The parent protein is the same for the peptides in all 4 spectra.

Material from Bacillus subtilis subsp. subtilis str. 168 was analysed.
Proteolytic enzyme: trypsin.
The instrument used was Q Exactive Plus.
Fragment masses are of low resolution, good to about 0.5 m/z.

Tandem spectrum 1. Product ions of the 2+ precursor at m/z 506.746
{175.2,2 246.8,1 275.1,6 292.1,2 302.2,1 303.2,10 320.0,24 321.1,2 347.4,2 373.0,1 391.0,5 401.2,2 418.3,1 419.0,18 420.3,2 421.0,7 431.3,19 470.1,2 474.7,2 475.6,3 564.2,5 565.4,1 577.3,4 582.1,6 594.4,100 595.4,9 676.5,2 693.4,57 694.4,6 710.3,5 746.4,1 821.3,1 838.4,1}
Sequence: DGFVYQQR
Confidence in the match: firm
Alternatives: nothing close
Marked peaks: 303.2 -> y2 | 431.3 -> y3 | 594.4 -> y4 | 693.4 -> y5 | 421.0 -> y6 2+ | 320.0 -> b3 | 419.0 -> b4 | 582.1 -> b5 | 710.3 -> b6 | 577.3 -> y4-NH3 | 401.2 -> b4-H2O | 564.2 -> b5-H2O | 595.4 -> y4 iso1 | 694.4 -> y5 iso1

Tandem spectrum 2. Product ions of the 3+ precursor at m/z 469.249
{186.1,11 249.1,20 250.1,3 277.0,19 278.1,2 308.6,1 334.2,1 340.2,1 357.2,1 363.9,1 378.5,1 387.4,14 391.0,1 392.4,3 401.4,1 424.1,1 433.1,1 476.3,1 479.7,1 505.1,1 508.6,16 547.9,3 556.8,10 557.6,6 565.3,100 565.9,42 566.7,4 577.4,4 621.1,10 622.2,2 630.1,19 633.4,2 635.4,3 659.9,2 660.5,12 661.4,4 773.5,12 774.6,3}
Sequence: FENGGKPVTSLEK
Confidence in the match: firm
Alternatives: nothing close
Marked peaks: 577.4 -> y5 | 773.5 -> y7 | 387.4 -> y7 2+ | 508.6 -> y10 2+ | 565.3 -> y11 2+ | 630.1 -> y12 2+ | 277.0 -> b2 | 633.4 -> b6 | 249.1 -> a2 | 774.6 -> y7 iso1

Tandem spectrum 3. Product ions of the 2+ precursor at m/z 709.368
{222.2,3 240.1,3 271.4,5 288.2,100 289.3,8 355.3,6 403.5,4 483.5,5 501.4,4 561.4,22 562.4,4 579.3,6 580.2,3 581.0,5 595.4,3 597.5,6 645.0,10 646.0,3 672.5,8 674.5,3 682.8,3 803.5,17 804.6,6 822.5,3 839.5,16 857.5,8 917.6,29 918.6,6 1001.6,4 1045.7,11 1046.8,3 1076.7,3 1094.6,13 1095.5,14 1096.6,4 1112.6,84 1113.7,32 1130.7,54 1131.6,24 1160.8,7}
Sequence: EKDKNLEGTDIR
Confidence in the match: firm
Alternatives: nothing close
Marked peaks: 288.2 -> y2 | 403.5 -> y3 | 561.4 -> y5 | 803.5 -> y7 | 917.6 -> y8 | 1045.7 -> y9 | 1160.8 -> y10 | 581.0 -> y10 2+ | 645.0 -> y11 2+ | 501.4 -> b4 | 857.5 -> b7 | 1130.7 -> b10 | 271.4 -> y2-NH3 | 672.5 -> y6-H2O | 355.3 -> b3-H2O | 483.5 -> b4-H2O | 597.5 -> b5-H2O | 839.5 -> b7-H2O | 1112.6 -> b10-H2O | 562.4 -> y5 iso1 | 804.6 -> y7 iso1 | 918.6 -> y8 iso1 | 1046.8 -> y9 iso1 | 1113.7 -> b10-H2O iso1 | 1131.6 -> b10 iso1

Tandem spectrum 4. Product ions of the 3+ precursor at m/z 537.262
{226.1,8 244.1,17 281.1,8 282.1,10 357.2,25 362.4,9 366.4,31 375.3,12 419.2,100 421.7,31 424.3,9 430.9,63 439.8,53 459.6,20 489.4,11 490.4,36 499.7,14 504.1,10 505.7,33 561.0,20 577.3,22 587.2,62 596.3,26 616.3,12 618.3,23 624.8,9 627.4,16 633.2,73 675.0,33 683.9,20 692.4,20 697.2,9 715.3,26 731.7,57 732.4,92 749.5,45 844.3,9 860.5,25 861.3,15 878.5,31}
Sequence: NELYLVEGDSAGGSAK
Confidence in the match: firm
Alternatives: nothing close
Marked peaks: 362.4 -> y4 | 419.2 -> y5 | 490.4 -> y6 | 577.3 -> y7 | 692.4 -> y8 | 749.5 -> y9 | 375.3 -> y9 2+ | 878.5 -> y10 | 439.8 -> y10 2+ | 489.4 -> y11 2+ | 627.4 -> y13 2+ | 683.9 -> y14 2+ | 244.1 -> b2 | 357.2 -> b3 | 633.2 -> b5 | 459.6 -> b8 2+ | 561.0 -> b10 2+ | 596.3 -> b11 2+ | 624.8 -> b12 2+ | 697.2 -> b14 2+ | 226.1 -> b2-H2O | 587.2 -> b11-H2O 2+ | 732.4 -> b6 or b15 2+

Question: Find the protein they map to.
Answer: DNA topoisomerase 4 subunit B (parE, Q59192).

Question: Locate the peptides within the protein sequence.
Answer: DGFVYQQR (139-146), FENGGKPVTSLEK (147-159), EKDKNLEGTDIR (306-317), NELYLVEGDSAGGSAK (423-438).

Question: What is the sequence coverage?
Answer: 49 of the 655 residues, or 7%.